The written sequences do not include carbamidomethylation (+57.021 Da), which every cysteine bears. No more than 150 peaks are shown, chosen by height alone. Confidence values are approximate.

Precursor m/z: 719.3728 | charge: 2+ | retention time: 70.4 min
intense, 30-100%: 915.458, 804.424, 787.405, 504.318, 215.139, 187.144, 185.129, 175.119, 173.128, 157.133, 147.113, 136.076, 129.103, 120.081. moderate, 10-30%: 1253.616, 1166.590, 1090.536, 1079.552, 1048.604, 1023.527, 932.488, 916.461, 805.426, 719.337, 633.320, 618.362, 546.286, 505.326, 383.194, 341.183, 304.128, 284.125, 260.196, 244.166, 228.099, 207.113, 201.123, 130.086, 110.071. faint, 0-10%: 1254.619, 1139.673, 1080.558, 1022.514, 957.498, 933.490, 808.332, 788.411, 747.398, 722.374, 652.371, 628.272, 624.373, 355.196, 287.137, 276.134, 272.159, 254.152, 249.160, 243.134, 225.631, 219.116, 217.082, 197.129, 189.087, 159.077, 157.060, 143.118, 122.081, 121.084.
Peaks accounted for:
120.081 → imm(F)
121.084 → imm(F) isotope
129.103 → y1-H2O
130.086 → y1-NH3
147.113 → y1
157.133 → a2
159.077 → internal AS
185.129 → b2
244.166 → a3
254.152 → b3-H2O
260.196 → y2
272.159 → b3
276.134 → internal FQ
341.183 → b4-H2O
504.318 → y4
505.326 → y4 isotope
618.362 → y5
747.398 → y6
787.405 → y7-NH3
788.411 → y7-NH3 isotope
804.424 → y7
805.426 → y7 isotope
915.458 → y8-NH3
916.461 → y8-NH3 isotope
932.488 → y8
933.490 → y8 isotope
1079.552 → y9
1080.558 → y9 isotope
1166.590 → y10
1253.616 → y11
1254.619 → y11 isotope
Call: LASSFQGENPFLK
Probability correct: 99%
Precursor error: +0.7 ppm
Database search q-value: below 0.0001
Source protein: Uncharacterized protein (LOC101264634, A0A3Q7HVS8)
Position in protein: 356-368
Precursor neutral mass: 1436.731 Da
Stretches of unproven order: L1-A2, P10-F11

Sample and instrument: Species of origin: Solanum lycopersicum. Proteolysis was carried out with trypsin. For these measurements the instrument was Q Exactive.